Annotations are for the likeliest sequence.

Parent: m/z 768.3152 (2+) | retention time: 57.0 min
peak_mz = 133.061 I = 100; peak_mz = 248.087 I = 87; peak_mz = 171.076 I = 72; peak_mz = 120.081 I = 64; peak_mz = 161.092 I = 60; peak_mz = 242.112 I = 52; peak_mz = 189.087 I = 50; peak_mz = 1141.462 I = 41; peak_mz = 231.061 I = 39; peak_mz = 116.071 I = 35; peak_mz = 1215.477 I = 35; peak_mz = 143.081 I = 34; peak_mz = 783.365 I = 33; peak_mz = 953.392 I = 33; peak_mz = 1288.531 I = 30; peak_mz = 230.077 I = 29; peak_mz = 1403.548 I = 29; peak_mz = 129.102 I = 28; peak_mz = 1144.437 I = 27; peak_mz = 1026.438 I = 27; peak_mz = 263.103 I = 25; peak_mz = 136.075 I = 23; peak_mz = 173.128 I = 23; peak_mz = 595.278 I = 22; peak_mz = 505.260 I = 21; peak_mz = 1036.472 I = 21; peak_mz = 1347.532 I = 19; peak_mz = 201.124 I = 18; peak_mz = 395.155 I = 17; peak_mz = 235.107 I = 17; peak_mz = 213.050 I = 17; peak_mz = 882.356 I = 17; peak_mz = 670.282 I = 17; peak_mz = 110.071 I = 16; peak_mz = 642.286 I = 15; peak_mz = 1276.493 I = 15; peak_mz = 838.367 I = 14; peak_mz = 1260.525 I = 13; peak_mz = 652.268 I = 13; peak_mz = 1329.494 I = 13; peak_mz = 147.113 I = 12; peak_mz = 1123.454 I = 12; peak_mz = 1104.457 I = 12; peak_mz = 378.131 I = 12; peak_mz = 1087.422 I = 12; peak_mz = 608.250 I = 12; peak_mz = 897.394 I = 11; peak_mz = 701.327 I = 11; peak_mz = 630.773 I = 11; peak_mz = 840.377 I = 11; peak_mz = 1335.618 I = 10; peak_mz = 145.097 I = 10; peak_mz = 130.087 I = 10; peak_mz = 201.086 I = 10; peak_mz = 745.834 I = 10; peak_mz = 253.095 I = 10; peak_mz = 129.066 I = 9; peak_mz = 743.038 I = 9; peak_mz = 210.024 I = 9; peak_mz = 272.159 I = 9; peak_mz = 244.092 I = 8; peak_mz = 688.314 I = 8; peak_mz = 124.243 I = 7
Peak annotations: {"133.061": "y1", "248.087": "y2", "395.155": "y3", "1104.457": "y10", "1276.493": "y12", "1347.532": "y13", "189.087": "b2", "670.282": "b7", "783.365": "b8", "840.377": "b9", "897.394": "b10", "1026.438": "b11", "1141.462": "b12", "1288.531": "b13", "1403.548": "b14", "230.077": "y2-H2O", "231.061": "y2-NH3", "378.131": "y3-NH3", "1087.422": "y10-NH3", "171.076": "b2-H2O", "242.112": "b3-H2O", "652.268": "b7-H2O", "1123.454": "b12-H2O", "161.092": "a2", "129.066": "internal AG", "235.107": "internal DF-CO", "244.092": "internal AGD", "263.103": "internal DF", "110.071": "immonium H", "120.081": "immonium F"}
Best match: STAGDTHLGGEDFDN [firm]
Modified residues: none | Formula: C62H90N18O28 | Cleavages seen: 11 of 14 | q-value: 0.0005 | Measured neutral mass: 1534.616 Da | Specificity: one end was not made by the enzyme

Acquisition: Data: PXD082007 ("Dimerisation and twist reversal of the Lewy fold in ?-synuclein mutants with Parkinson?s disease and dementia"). Taxon: Homo sapiens. Conditions of this sample: material: brain; extract: sarkosyl-insoluble fraction; clinical group: Parkinson's disease; method: label-free LC-MS/MS, Q Exactive Plus. For digestion, trypsin was used. Fragmentation: HCD.